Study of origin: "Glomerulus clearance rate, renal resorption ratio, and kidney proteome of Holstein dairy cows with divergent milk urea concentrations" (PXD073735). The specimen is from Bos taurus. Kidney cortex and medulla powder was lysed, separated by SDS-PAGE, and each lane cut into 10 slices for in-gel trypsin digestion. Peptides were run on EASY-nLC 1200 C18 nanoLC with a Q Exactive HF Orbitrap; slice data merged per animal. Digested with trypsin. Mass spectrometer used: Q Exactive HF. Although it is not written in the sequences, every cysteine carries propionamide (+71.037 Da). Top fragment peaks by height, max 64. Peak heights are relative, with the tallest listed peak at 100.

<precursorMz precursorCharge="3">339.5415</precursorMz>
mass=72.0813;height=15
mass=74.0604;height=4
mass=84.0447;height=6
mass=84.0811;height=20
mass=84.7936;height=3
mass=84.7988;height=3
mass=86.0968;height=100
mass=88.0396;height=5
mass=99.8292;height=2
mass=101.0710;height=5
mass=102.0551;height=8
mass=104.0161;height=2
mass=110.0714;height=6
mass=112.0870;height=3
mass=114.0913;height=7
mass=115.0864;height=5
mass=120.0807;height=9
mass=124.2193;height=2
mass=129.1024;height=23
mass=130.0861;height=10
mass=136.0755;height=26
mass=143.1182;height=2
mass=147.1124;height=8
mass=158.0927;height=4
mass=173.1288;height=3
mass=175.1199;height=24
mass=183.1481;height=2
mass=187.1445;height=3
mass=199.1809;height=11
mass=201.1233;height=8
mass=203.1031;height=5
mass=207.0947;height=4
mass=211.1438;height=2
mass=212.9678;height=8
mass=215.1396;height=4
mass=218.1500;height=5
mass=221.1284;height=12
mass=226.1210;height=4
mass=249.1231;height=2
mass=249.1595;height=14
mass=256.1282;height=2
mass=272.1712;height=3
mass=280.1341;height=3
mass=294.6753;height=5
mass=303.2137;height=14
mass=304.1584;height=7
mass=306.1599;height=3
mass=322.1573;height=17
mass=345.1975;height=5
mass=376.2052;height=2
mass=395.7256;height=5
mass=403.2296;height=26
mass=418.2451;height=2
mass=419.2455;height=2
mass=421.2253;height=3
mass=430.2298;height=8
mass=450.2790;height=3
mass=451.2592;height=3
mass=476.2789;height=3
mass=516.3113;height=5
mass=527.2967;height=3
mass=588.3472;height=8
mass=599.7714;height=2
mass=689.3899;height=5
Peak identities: 175.1199 [y1], 303.2137 [y2], 418.2451 [y3], 588.3472 [y5], 294.6753 [y5²⁺], 689.3899 [y6], 345.1975 [y6²⁺], 395.7256 [y7²⁺], 158.0927 [y1-NH3], 199.1809 [a2], 72.0813 [V immonium], 74.0604 [T immonium], 84.0811 [K-NH3 immonium], 86.0968 [L/I immonium], 88.0396 [D immonium], 112.0870 [R-NH3 immonium]
Likeliest peptide: IITTAVDKR
Confidence: 0.99
Modified residues: none
Elemental formula: C44H81N13O14
Precursor error: +0.1 ppm
Backbone bonds with an ion: 6 of 8
Protein's organism: Bos taurus
Observed mass: 1015.603 Da
Order not fixed by the main ion series: A5-V6